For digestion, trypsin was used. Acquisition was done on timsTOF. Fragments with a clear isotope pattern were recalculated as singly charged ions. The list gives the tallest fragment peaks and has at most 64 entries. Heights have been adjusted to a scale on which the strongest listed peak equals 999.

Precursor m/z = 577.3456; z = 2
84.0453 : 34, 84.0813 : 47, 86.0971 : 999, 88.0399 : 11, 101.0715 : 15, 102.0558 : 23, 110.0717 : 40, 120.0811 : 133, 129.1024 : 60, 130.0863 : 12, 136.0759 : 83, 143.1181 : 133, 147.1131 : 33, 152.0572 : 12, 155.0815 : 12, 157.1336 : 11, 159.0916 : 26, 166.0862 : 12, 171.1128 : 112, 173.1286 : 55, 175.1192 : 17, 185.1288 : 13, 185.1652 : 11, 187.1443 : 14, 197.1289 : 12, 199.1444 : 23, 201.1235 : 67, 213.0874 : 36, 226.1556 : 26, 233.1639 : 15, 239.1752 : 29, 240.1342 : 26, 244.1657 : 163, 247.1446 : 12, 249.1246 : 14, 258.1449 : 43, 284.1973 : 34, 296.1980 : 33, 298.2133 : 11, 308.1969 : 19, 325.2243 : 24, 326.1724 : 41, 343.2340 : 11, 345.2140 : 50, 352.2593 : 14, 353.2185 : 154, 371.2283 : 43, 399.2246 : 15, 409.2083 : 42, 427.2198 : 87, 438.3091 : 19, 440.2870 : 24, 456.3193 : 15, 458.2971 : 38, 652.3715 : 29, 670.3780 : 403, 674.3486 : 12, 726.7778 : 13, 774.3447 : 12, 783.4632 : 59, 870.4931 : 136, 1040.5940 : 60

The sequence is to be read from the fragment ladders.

Precursor: m/z 577.3456; charge: 2+; neutral mass: 1152.677 Da.

From the C-terminus, the y series, with water plus one proton (19.018) as its origin:
y1 147.1131: +128.0953 = K
y2 244.1657: +97.0526 = P
y3 345.2140: +101.0483 = T
y4 458.2971: +113.0831 = L/I
y6 670.3780: +212.0809 = a gap that may be D + P (this step gives no order)
y7 783.4632: +113.0852 = L/I
y8 870.4931: +87.0299 = S
y10 1040.5940: +170.1009 = a gap that may be A + V, or G + L/I (this step gives no order)
From the final y ion to the whole peptide (MH+): 113.09 = L/I

b ladder, starting at 1.007 for a proton, read from the N-terminus:
b2 171.1128: +170.1055 = a gap that may be A + V, or G + L/I (this step gives no order)
b3 284.1973: +113.0845 = L/I
b4 371.2283: +87.0310 = S

b 171.1128 plus y 1040.5940 differs from the neutral mass plus two protons by 57.02 = G

Combined: LGLSL[212.0809]LTPK. These steps give only the mass of each gap. Mass does not tell L from I, so L stands for either.

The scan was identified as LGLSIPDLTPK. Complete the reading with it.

212.0809 = PD (calculated 212.080)
Total: 1152.675 Da calculated, 1152.677 Da from the precursor.

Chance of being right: 0.99
Peak identities: immonium K-17 84.0813, immonium L/I 86.0971, immonium D 88.0399, y1-18 129.1024, y1-17 130.0863, a2 143.1181, y1 147.1131, b2 171.1128, int LS-28 173.1286, int LS 201.1235, int PD 213.0874, y2-18 226.1556, int GLS-18 240.1342, y2 244.1657, int GLS 258.1449, b3 284.1973, int IPD 326.1724, a4 343.2340, y3 345.2140, b4-18 353.2185, b4 371.2283, int PDLT 427.2198, y4-18 440.2870, y4 458.2971, y6-18 652.3715, y6 670.3780, y7 783.4632, y8 870.4931, y10 1040.5940